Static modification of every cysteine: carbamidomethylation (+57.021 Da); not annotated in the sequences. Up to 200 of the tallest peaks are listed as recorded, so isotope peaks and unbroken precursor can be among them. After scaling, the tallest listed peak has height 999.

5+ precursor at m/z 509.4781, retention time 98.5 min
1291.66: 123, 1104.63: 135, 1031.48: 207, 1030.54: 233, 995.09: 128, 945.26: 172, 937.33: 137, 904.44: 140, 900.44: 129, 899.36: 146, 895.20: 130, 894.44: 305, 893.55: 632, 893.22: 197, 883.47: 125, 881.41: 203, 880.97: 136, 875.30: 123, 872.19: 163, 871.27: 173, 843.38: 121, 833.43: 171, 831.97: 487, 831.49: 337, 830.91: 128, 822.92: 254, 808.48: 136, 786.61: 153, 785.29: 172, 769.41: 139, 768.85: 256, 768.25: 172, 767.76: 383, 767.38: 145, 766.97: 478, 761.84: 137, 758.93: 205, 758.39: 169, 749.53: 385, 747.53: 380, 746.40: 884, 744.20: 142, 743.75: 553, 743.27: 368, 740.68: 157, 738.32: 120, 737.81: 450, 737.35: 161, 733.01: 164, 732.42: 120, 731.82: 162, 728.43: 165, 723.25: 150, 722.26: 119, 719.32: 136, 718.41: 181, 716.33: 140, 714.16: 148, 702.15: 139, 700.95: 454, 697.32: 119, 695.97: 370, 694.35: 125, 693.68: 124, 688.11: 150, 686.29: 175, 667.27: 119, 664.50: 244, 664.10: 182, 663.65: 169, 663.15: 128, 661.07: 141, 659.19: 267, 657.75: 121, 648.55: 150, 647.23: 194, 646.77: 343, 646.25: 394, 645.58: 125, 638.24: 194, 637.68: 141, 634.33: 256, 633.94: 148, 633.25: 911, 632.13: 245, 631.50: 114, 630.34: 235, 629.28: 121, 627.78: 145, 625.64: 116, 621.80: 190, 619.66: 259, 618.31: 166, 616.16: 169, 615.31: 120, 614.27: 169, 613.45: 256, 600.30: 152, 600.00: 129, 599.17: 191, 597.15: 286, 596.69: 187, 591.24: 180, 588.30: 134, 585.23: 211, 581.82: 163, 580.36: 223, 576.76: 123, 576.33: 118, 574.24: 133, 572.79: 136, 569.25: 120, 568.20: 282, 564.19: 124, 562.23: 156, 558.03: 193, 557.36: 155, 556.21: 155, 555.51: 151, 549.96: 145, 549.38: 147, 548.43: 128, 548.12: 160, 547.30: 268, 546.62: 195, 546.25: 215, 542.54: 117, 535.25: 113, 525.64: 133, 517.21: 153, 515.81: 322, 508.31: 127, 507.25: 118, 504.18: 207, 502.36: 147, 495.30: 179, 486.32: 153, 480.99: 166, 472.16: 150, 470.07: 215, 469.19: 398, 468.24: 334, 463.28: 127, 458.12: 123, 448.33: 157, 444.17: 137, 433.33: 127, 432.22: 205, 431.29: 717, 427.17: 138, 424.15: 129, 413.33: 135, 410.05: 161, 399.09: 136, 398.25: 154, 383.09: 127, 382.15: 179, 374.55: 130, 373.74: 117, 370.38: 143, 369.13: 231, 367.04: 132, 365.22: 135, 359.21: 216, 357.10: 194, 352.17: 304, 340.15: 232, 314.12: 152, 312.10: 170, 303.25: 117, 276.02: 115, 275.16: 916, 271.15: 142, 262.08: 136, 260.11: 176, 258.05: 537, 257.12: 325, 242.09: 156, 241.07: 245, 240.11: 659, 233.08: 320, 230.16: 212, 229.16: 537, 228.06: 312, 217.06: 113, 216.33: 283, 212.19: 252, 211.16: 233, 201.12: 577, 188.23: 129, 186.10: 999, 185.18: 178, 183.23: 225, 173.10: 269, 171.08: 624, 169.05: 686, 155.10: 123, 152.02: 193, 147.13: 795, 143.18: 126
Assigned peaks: y1+ 147.13, y2+ 275.16, y4+ 431.29, y5+ 546.25, y6+ 633.25, y7+ 746.40, y8+ 893.55, y9+ 1030.54, y9++ 515.81, y11+ 1291.66, y11++ 646.25, y12++ 695.97, y14++ 766.97, y15++ 830.91, b2+ 171.08, b4+ 427.17, b5+ 556.21, b8+ 883.47, y2-H2O+ 257.12, y7-H2O+ 728.43, a3+ 271.15, y4+ 13C 432.22, y7+ 13C 747.53, y8+ 13C 894.44
Best hit: IGQQEVEVKAAVFNHFISDGVKK (prob. 99%)
Mods: none
Chemical formula: C115H183N31O34
Calculated mass: 2542.3544 Da
Error: -0.1 ppm
Bonds covered: 15 of 22
Protein: Complement C3 (C3, P01027)
Location: 905-927

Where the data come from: Organism of origin: Mus musculus. Digestion: trypsin. Fragments were measured at unit resolution, so match them within 0.5 m/z.